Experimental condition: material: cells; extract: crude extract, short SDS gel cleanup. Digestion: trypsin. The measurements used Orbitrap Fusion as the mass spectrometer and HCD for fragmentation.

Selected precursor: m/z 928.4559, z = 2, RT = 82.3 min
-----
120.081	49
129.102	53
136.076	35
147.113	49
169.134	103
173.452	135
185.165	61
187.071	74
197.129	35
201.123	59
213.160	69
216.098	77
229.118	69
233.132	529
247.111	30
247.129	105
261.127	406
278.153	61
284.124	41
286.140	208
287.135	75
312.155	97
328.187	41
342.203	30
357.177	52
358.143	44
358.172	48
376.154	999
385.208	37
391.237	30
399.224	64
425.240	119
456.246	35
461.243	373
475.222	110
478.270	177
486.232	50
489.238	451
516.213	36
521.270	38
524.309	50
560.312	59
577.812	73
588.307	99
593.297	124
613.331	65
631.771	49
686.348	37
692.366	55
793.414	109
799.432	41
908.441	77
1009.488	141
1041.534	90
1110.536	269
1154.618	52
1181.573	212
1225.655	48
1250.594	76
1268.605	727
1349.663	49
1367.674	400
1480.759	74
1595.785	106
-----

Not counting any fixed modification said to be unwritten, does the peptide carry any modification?
Reportable modification: yes; oxidation on M1.

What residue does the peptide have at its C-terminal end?
Residue: lysine (K).

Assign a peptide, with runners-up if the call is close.
M[Oxidation]IDIVSATTDTVDSLMK - high

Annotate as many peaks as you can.
147.113 y1, 278.153 y2, 391.237 y3, 478.270 y4, 593.297 y5, 692.366 y6, 793.414 y7, 908.441 y8, 1009.488 y9, 1110.536 y10, 1181.573 y11, 1268.605 y12, 1367.674 y13, 1480.759 y14, 1595.785 y15, 261.127 b2, 376.154 b3, 489.238 b4, 588.307 b5, 129.102 y1-H2O, 461.243 y4-NH3, 1250.594 y12-H2O, 1349.663 y13-H2O, 197.129 b2-CH4SO, 312.155 b3-CH4SO, 358.143 b3-H2O, 425.240 b4-CH4SO, 524.309 b5-CH4SO, 233.132 a2, 560.312 a5, 185.165 internal IV-CO, 201.123 internal TV, 213.160 internal IV, 229.118 internal ID, 328.187 internal DIV, 342.203 internal IDI